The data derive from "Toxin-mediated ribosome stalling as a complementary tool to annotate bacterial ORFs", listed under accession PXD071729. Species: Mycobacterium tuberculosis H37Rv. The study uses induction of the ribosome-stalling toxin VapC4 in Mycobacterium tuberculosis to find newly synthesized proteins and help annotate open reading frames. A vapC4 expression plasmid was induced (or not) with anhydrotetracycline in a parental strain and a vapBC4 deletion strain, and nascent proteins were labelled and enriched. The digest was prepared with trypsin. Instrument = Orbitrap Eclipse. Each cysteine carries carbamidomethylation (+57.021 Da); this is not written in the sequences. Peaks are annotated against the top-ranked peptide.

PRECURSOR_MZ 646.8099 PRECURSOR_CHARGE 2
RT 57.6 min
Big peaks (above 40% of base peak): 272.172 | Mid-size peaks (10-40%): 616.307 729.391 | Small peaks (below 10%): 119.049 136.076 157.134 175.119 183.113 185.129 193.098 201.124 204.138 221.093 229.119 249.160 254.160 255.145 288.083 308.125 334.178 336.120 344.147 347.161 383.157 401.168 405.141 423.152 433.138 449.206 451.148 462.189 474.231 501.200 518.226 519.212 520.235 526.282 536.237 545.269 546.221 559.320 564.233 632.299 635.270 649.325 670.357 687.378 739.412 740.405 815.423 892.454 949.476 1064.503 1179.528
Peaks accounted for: 175.12 y(1) | 272.17 y(2) | 474.23 y(4) | 545.27 y(5) | 616.31 y(6) | 729.39 y(7) | 892.45 y(8) | 949.48 y(9) | 1064.50 y(10) | 1179.53 y(11) | 229.12 b(2) | 344.15 b(3) | 401.17 b(4) | 564.23 b(5) | 254.16 y(2)-H2O | 255.15 y(2)-NH3 | 383.16 b(4)-H2O | 546.22 b(5)-H2O | 201.12 a(2) | 536.24 a(5) | 157.13 LA-CO internal | 185.13 LA internal | 193.10 GY-CO internal | 221.09 GY internal | 288.08 DDG internal | 334.18 GYL internal | 336.12 DGY internal | 449.21 DGYL internal | 451.15 DDGY internal | 136.08 imm. Y
ID: LDDGYLAASDPR
Chance of being right: 0.99
Chemical formula: C55H85N15O21
Theoretical neutral mass: 1291.6044 Da
Precursor mass error: +0.6 ppm
Intensity explained: 84%
Backbone bonds with an ion: 10 of 11
Source protein: Glutathione hydrolase proenzyme (ggtA, I6X9S5)
Protein positions: 493-504
Organism: Mycobacterium tuberculosis
Precursor neutral mass: 1291.605 Da
Order not shown by the fragments: S9-D10